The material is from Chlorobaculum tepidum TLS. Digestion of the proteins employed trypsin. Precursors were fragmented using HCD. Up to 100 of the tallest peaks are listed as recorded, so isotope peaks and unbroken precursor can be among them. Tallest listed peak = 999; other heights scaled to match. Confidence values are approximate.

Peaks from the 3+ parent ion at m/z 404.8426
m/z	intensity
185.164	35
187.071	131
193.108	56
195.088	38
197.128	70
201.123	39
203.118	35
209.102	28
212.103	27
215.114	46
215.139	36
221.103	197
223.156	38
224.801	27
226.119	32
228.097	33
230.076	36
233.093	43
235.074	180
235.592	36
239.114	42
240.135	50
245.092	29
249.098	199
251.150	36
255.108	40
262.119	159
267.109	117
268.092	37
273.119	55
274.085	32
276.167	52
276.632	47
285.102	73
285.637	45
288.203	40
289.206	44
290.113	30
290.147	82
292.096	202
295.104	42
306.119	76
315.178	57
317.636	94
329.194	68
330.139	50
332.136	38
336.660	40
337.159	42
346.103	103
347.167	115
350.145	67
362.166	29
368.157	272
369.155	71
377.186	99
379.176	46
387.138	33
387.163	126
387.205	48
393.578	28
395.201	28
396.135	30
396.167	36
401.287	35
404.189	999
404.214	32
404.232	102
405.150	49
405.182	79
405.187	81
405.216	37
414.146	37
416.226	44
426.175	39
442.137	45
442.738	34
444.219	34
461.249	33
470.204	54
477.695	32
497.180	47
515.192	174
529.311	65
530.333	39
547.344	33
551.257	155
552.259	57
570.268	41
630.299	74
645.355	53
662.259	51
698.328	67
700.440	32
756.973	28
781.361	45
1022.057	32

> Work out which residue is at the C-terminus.
That is arginine (R).

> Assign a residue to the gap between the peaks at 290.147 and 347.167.
Gap of 57.020 observed, consistent with residue mass 57.021 for glycine (G).

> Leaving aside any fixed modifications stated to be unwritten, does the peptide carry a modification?
Yes. Mods: oxidation on M4.

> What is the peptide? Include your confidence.
TEHM(+15.99)FFGGDR
Match confidence: 98%

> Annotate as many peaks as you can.
m/z 368.157: b3
m/z 249.098: b4-H2O++
m/z 515.192: b4
m/z 262.119: int(FGG)
m/z 551.257: y5
m/z 387.163: y4-NH3
m/z 347.167: y3
m/z 290.147: y2
m/z 698.328: y6
m/z 350.145: b3-H2O
m/z 552.259: y5 iso1
m/z 273.119: y2-NH3
m/z 662.259: b5
m/z 330.139: y3-NH3
m/z 497.180: b4-H2O
m/z 781.361: y7-CH4SO
m/z 414.146: int(EHM(+15.99))
m/z 396.167: b6-H2O++
m/z 230.076: int(GGD)
m/z 396.135: int(EHM(+15.99)-H2O)

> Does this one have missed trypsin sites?
No missed sites.

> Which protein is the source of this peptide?
Pyruvate, phosphate dikinase (ppd, Q8KBV0), residues 606 to 615.

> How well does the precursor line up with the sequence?
Expected m/z 404.8416; deviation +2.5 ppm.

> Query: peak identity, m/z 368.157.
m/z 368.157 = b3; the first 3 residues (TEH), charge 1+.